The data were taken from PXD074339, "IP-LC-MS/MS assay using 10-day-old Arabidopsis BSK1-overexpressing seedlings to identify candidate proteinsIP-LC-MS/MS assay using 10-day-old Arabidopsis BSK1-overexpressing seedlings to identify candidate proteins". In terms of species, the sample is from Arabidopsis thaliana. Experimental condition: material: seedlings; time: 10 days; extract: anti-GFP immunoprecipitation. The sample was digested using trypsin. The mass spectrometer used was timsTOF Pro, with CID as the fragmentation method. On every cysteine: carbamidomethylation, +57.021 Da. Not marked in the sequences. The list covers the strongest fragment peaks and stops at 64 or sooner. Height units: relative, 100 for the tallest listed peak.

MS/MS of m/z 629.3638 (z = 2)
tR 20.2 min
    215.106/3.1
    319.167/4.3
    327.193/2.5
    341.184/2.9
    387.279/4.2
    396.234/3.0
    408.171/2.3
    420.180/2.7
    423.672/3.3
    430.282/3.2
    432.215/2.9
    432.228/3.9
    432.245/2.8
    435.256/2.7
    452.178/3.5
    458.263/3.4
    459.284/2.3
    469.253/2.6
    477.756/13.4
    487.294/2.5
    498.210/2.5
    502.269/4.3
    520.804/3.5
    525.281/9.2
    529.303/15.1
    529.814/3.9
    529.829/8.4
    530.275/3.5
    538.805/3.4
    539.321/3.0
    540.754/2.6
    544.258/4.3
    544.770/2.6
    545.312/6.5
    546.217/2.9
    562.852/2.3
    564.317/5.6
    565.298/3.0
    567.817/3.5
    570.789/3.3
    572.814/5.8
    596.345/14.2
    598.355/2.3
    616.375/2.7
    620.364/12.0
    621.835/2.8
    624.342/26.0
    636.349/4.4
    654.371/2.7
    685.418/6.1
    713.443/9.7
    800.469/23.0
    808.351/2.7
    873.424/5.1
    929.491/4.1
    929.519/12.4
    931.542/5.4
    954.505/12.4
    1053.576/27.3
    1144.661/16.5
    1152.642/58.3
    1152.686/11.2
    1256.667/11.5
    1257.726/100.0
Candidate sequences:
  LSKESPQTLVR: 0.99
Formula: C54H96N16O18; Precursor mass error: +3.3 ppm; Matched intensity: 45%; Backbone bonds with an ion: 7 of 10; Measured neutral mass: 1256.713 Da; Stretches of unproven order: Q7-T8, L9-R11
Peak identities: 387.279 y3; 616.375 y5; 713.443 y6; 800.469 y7; 929.519 y8; 529.303 y9 2+; 1144.661 y10; 572.814 y10 2+; 458.263 b4; 564.317 y10-NH3 2+; 624.342 b6-H2O; 620.364 prec-H2O 2+; 1257.726 prec; 432.215 internal SKES; 539.321 internal PQTLV